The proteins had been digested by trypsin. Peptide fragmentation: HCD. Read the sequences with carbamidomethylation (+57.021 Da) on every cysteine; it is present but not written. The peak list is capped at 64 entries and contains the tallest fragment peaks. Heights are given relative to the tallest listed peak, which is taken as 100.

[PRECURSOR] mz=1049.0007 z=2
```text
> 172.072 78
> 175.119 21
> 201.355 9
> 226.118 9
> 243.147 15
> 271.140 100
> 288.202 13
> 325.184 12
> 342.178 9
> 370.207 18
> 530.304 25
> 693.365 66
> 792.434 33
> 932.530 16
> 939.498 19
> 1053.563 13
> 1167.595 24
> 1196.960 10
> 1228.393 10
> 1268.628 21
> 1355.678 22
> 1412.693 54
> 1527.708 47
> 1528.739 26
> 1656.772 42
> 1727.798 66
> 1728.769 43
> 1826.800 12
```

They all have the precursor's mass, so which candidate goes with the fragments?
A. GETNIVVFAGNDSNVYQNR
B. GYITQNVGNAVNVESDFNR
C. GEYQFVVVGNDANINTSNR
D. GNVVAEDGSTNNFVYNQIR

Final answer: D, GNVVAEDGSTNNFVYNQIR. Looking at matched b and y ions, we get 1 for A, 1 for B, 1 for C and 17 for D.

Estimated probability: 99%
Matched peaks: 172.072: b2; 175.119: y1; 243.147: a3; 271.140: b3; 288.202: y2; 370.207: b4; 530.304: y4; 693.365: y5; 792.434: y6; 939.498: y7; 1053.563: y8; 1167.595: y9; 1268.628: y10; 1355.678: y11; 1412.693: y12; 1527.708: y13; 1656.772: y14; 1727.798: y15